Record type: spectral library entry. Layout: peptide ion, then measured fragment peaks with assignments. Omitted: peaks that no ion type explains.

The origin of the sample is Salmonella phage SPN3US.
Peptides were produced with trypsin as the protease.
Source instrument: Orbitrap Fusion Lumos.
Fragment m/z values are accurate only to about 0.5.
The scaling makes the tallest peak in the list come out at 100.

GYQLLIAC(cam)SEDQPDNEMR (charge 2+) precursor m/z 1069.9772
	136.1(19) = imm. Y
	175.2(49) = y1
	193.3(22) = a2
	221.2(29) = b2
	306.2(29) = y2
	349.3(100) = b3
	350.2(14) = b3 13C
	417.3(41) = y3-18
	435.5(15) = y3
	462.2(92) = b4
	547.5(21) = a5
	549.3(53) = y4
	575.3(51) = b5
	660.5(14) = a6
	761.3(63) = y6
	871.4(14) = y7-18
	872.4(14) = y7-17
	889.4(58) = y7
	890.5(15) = y7 13C
	1006.6(20) = b9
	1061.3(30) = prec-18^2
	1451.7(23) = y12
Confidence in the match: 99%

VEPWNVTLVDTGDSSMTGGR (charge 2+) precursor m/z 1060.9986
	159.1(21) = imm. W
	175.3(16) = y1
	201.2(26) = a2
	214.1(13) = y2-18
	229.2(33) = b2
	289.2(17) = y3
	326.2(15) = b3
	372.3(14) = y4-18
	390.2(16) = y4
	512.3(16) = b4
	521.3(12) = y5
	598.3(35) = a5
	608.2(34) = y6 or b5-18
	626.3(27) = b5
	695.3(100) = y7
	696.3(41) = y7 13C
	725.4(19) = b6
	793.4(15) = y8-17
	810.4(27) = y8
	811.3(16) = y8 13C
	867.4(34) = y9
	868.3(22) = y9 13C
	947.4(39) = y18^2
	968.4(83) = y10
	1083.4(97) = y11
	1084.4(84) = y11 13C
	1182.4(66) = y12
	1295.5(27) = y13
	1396.6(34) = y14
Confidence in the match: 99%

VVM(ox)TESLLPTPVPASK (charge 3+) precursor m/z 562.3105
	171.2(43) = a2
	199.1(37) = b2
	234.2(7) = y2
	299.8(16) = y6^2
	346.3(14) = b3
	384.3(6) = y4-18
	389.8(7) = y8-18^2
	398.9(27) = y8^2
	402.3(100) = y4
	403.3(9) = y4 13C
	429.2(6) = b4-18
	447.2(9) = b4
	558.3(7) = b5-18
	576.3(8) = b5
	598.4(83) = y6
	599.3(10) = y6 13C
	645.3(17) = b6-18
	663.3(11) = b6
	699.4(15) = y7
	758.4(11) = b7-18
	776.4(7) = b7
	778.5(24) = y8-18
	796.5(56) = y8
	797.5(10) = y8 13C
Confidence in the match: 99%

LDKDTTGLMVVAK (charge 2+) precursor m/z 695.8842
	129.1(100) = y1-18
	147.1(33) = y1
	201.2(18) = a2 or y2-17
	218.2(34) = y2
	229.2(9) = b2
	317.2(27) = y3
	359.2(9) = y7^2
	416.4(14) = y4
	472.3(18) = b4
	547.4(9) = y5
	573.3(18) = b5
	717.5(9) = y7
	818.4(12) = y8
	1034.7(9) = y10
Confidence in the match: 99%